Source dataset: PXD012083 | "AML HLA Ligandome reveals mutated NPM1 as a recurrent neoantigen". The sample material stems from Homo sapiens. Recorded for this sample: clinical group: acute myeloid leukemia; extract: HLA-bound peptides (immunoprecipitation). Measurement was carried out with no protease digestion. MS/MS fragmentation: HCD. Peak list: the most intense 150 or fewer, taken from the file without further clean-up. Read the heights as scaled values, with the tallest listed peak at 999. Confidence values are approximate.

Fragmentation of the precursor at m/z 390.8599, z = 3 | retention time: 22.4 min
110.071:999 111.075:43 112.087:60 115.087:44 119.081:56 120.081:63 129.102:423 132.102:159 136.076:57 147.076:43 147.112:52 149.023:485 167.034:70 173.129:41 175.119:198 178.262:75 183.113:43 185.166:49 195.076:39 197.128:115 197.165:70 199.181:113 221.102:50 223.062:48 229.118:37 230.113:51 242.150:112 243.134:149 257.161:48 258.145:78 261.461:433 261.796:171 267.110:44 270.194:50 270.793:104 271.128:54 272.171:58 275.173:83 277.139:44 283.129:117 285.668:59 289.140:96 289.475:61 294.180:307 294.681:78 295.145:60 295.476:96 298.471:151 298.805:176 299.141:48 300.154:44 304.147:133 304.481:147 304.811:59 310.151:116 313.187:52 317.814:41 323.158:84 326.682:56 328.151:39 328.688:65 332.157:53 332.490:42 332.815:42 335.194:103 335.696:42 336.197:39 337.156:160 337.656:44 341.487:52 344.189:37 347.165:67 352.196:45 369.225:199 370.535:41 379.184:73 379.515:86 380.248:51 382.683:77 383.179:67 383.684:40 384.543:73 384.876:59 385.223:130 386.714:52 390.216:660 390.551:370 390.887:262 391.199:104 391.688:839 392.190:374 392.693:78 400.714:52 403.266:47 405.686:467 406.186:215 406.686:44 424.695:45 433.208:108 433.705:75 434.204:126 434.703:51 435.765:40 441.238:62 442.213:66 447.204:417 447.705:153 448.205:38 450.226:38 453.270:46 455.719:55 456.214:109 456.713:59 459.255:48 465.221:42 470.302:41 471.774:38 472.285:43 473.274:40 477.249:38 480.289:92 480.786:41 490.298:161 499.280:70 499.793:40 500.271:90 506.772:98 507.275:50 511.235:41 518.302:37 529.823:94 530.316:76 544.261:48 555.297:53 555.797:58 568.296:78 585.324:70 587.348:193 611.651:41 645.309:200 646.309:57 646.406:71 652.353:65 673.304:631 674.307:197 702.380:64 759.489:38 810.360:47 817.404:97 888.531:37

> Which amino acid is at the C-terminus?
Leucine or isoleucine [L/I].

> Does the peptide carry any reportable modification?
No, there is none to report.

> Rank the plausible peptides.
HRYSEHTQL
Conf.: 0.98
Close rivals: none

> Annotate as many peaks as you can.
{"110.071": "immonium H", "673.304": "b5", "405.686": "b6^2", "447.204": "b7-18^2", "406.186": "b6^2 M+1", "645.309": "a5", "674.307": "b5 M+1", "337.156": "b5^2", "132.102": "y1", "447.705": "b7-18^2 M+1", "243.134": "y2-17", "242.150": "y2-18", "112.087": "immonium R-17", "646.309": "a5 M+1", "136.076": "immonium Y", "544.261": "b4", "810.360": "b6", "406.686": "b6^2 M+2", "337.656": "b5^2 M+1", "277.139": "b2-17", "111.075": "immonium H M+1", "511.235": "b8-18^2", "328.151": "b5-18^2", "448.205": "b7-18^2 M+2", "229.118": "b3^2"}
Apparently also in the isolation window: KLLDDPSKQK, 3+, precursor 391.23. Ions: y1 147.112, y2 275.173, y3 403.266, y4 490.298, b5 585.324, y5 587.348, y6 702.380, y7 817.404